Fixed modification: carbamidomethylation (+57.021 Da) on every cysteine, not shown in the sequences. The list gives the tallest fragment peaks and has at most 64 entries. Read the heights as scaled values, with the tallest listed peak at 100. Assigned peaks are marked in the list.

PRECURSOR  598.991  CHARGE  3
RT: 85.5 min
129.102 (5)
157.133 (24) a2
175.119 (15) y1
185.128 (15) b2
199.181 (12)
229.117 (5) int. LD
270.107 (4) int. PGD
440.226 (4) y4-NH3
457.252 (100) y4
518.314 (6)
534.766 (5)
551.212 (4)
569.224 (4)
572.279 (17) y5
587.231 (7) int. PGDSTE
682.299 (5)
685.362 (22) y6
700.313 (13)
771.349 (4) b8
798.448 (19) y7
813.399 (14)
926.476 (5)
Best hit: LAPGDSTELLILDPQGR
Confidence: 0.90
Cleavages seen: 7 of 16
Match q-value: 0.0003
Precursor neutral mass: 1793.951 Da
Residues the ladder does not order: L1-A2, P3-E8, P14-G16

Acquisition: Organism: Microbacterium sp. For digestion, trypsin was used. The mass spectrometer was Q Exactive HF.